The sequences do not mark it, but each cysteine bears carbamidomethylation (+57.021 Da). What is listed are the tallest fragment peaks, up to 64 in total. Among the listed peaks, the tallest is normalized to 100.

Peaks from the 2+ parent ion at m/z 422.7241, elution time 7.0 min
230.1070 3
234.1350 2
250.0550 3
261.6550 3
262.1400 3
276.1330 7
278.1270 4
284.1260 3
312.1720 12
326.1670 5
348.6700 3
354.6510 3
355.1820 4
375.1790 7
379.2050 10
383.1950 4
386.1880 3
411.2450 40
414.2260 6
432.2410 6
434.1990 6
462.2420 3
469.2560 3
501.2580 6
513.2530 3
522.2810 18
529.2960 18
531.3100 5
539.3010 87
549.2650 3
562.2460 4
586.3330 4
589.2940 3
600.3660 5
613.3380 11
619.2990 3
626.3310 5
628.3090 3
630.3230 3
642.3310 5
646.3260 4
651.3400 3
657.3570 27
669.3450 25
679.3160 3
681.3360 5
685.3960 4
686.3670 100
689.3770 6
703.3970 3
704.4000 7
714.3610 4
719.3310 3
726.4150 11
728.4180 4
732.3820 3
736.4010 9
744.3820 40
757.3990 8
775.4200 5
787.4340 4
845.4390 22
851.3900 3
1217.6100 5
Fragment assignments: 312.1720 -> y2; 411.2450 -> y3; 539.3010 -> y4; 686.3670 -> y5; 757.3990 -> y6; 379.2050 -> y6(2+); 434.1990 -> b4; 522.2810 -> y4-NH3; 669.3450 -> y5-NH3; 276.1330 -> int(FQ)
Best hit: SAFQVHR
Posterior probability: 0.99
Elemental formula: C37H57N13O10
Monoisotopic mass: 843.4351 Da
Precursor mass error: -1.8 ppm
Bond coverage: 5 of 6
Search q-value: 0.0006
Neutral mass: 843.434 Da
Residues whose order the peaks leave open: H6-R7

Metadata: Protease: trypsin. The mass spectrometer was timsTOF Pro.